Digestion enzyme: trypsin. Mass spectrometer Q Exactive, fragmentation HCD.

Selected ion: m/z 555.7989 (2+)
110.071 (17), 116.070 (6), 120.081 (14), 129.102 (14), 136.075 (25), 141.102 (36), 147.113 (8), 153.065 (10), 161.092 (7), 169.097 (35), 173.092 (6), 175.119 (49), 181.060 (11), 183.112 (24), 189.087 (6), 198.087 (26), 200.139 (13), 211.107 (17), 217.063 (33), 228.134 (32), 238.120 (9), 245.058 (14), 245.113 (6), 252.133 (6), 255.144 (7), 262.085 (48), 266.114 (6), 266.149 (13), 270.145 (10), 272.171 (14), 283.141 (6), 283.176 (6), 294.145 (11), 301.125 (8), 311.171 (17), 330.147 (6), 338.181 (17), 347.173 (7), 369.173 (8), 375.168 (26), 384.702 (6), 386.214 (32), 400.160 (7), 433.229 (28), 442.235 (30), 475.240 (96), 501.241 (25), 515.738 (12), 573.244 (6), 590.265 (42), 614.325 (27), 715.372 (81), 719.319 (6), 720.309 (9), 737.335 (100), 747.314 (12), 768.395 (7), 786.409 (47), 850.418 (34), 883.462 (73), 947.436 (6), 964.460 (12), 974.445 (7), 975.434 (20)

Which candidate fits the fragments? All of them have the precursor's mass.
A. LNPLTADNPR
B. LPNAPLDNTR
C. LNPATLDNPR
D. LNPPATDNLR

Answer: C

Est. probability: 99%
Identified fragments: 175.119: y1, 272.171: y2, 386.214: y3, 501.241: y4, 614.325: y5, 715.372: y6, 786.409: y7, 883.462: y8, 442.235: y8²⁺, 228.134: b2, 255.144: y2-NH3, 768.395: y7-H2O, 384.702: y7-H2O²⁺, 433.229: y8-H2O²⁺, 211.107: b2-NH3, 200.139: a2, 252.133: int(PAT-H2O), 270.145: int(PAT), 283.141: int(NPA)